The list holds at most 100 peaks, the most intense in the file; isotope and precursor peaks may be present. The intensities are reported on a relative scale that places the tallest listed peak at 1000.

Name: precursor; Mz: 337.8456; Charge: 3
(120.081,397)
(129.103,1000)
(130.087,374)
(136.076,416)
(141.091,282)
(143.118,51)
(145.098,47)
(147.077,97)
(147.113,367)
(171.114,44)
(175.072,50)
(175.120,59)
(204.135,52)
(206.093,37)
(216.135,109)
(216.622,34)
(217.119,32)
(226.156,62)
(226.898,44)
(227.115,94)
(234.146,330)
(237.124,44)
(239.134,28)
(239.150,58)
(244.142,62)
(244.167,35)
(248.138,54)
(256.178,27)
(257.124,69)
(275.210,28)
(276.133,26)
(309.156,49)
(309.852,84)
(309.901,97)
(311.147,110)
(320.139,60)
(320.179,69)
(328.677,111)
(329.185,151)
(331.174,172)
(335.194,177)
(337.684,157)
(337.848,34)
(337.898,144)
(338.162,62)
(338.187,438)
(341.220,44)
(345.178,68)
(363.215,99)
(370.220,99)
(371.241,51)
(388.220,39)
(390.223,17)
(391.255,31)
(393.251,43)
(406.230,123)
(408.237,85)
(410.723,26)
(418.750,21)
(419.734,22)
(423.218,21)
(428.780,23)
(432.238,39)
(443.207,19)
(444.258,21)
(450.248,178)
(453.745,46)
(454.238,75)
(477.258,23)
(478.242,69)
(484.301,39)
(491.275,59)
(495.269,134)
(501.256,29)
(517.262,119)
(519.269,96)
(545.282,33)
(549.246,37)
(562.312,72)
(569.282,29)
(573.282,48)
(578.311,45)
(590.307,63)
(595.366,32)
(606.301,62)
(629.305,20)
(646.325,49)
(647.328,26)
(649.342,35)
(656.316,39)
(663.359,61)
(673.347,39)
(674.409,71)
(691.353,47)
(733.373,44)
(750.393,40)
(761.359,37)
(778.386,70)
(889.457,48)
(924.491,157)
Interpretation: SSRFQATSK (very strong, 99%)
Chemical formula: C42H70N14O15; Theoretical neutral mass: 1010.5145 Da; Error: +0.5 ppm; Cleavages seen: 8 of 8; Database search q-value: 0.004; Precursor neutral mass: 1010.515 Da
Annotation:
- 120.081: F immonium
- 129.103: y1-H2O
- 130.087: y1-NH3
- 147.077: a2
- 147.113: y1
- 175.072: b2
- 216.135: y2-H2O
- 217.119: y2-NH3
- 234.146: y2
- 331.174: b3
- 335.194: y3
- 337.848: precursor^3
- 388.220: y4-H2O
- 406.230: y4
- 410.723: y7-NH3^2
- 432.238: RFQ internal
- 450.248: a4
- 453.745: y8-H2O^2
- 454.238: y8-NH3^2
- 478.242: b4
- 517.262: y5-NH3
- 519.269: SRFQ internal
- 606.301: b5
- 750.393: a7
- 761.359: b7-NH3
- 778.386: b7
- 924.491: y8

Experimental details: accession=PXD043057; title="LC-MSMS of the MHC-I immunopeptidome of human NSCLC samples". The sample was taken from Homo sapiens. Sample conditions: material: lung tumor tissue; clinical group: non-small cell lung carcinoma; extract: MHC class I immunoprecipitation (W6/32), eluted peptides. The peptides under study were measured in the absence of a protease digestion step. These spectra were measured on orbitrap.